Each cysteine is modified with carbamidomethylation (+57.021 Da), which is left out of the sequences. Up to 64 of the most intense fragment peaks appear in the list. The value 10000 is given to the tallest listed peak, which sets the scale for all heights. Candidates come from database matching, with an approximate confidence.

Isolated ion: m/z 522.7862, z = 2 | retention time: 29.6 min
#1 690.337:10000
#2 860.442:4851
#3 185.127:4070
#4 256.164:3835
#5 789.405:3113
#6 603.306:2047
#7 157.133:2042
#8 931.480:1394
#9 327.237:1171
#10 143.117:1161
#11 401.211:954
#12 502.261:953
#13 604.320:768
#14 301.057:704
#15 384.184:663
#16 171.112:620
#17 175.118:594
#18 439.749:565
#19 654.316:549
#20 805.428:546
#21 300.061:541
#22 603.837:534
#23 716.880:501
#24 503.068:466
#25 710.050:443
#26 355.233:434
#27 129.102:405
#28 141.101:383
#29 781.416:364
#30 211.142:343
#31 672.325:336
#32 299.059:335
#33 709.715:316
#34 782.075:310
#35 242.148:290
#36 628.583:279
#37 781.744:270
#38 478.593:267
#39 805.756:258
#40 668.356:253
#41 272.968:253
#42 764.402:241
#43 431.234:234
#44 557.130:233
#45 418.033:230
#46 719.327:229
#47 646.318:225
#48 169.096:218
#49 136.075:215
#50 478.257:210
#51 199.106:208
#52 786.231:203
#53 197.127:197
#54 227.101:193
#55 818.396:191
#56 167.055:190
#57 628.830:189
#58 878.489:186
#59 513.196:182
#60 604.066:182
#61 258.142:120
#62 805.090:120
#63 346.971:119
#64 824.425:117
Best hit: LAAVSTTPER
Estimated probability: 99%
Modified residues: none
Elemental formula: C44H77N13O16
Calculated monoisotopic mass: 1043.5611 Da
Precursor error: -3.1 ppm
Bond coverage: 8 of 9
Source protein: Nuclear receptor subfamily 2 group E member 1 (NR2E1, Q9Y466)
Location: 144-153
Neutral mass: 1043.558 Da
Fragment assignments: 175.118 is y1+; 401.211 is y3+; 502.261 is y4+; 603.306 is y5+; 690.337 is y6+; 789.405 is y7+; 860.442 is y8+; 931.480 is y9+; 185.127 is b2+; 256.164 is b3+; 355.233 is b4+; 384.184 is y3-NH3+; 672.325 is y6-H2O+; 157.133 is a2+; 327.237 is a4+; 143.117 is int(AV-CO); 171.112 is int(AV); 199.106 is int(TP); 227.101 is int(PE); 242.148 is int(AAV); 258.142 is int(AVS)

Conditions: Taxonomy: Homo sapiens. Spectra were acquired by HCD fragmentation.